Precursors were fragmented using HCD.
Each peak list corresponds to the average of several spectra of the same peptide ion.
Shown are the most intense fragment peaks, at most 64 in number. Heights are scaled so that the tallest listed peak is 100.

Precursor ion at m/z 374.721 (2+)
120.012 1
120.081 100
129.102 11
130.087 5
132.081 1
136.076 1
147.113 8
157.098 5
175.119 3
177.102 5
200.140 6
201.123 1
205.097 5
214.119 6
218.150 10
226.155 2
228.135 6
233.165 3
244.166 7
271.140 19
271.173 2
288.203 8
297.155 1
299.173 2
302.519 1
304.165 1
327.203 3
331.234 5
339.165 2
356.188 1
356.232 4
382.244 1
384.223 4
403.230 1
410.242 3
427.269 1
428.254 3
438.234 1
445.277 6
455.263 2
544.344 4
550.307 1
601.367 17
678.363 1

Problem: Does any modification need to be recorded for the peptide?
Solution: No, there is none to report.

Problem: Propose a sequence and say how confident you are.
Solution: FGVNLAK
Match probability: 0.99
Next best: n/a

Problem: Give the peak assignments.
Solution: 120.081 immonium F; 129.102 y1-H2O; 130.087 y1-NH3; 147.113 y1; 157.098 internal-GV; 177.102 a2; 200.140 y2-H2O; 201.123 y2-NH3; 205.097 b2; 214.119 internal-VN; 218.150 y2; 228.135 internal-NL; 271.140 internal-GVN; 299.173 internal-NLA; 304.165 b3; 327.203 internal-VNL; 331.234 y3; 384.223 internal-GVNL; 427.269 y4-H2O; 428.254 y4-NH3; 445.277 y4; 544.344 y5; 601.367 y6

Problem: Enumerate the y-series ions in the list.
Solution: y1, y2, y3, y4, y5 and y6.

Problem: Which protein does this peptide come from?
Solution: Dihydrolipoyllysine-residue acetyltransferase component of pyruvate dehydrogenase complex (aceF, P06959), residues 340 to 346.

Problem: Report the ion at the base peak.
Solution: m/z 120.081 is labelled immonium F, which refers to the immonium ion of phenylalanine.

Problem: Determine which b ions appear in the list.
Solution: b2 and b3.